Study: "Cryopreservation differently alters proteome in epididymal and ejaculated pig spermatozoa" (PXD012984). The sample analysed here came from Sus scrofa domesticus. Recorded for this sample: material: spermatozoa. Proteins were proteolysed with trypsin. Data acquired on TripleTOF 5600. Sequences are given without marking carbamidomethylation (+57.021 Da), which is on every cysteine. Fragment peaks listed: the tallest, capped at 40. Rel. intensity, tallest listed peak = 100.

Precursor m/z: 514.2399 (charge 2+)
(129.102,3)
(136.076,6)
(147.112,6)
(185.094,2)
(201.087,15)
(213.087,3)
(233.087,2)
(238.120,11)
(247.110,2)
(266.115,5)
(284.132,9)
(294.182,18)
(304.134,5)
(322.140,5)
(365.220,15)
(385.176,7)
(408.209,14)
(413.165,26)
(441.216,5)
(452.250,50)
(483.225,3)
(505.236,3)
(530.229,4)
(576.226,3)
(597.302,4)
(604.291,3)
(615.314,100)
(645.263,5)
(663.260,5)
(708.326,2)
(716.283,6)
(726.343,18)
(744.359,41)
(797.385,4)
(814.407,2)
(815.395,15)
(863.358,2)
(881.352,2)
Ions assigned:
y5	615.31
y4	452.25
y6	744.36
b4	413.17
y2	294.18
y6-H2O	726.34
y7	815.40
int. AE	201.09
y3	365.22
y1	147.11
b7-H2O	716.28
imm(Y)	136.08
int. YSA	322.14
b6-H2O	645.26
b6	663.26
b3-H2O	266.12
y7-H2O	797.39
y5-H2O	597.30
y1-H2O	129.10
b2	213.09
precursor-H2O(2+)	505.24
b5	576.23
a2	185.09
b8	881.35
b8-H2O	863.36
Possible sequences:
  (-17.03)-QTAEYSAFK (prob. 99%)
Mods: cyclisation to pyroglutamate on the N-terminus
Mass error: -0.6 ppm
Share of listed intensity explained: 84%
Bonds covered: 7 of 8
Measured neutral mass: 1026.465 Da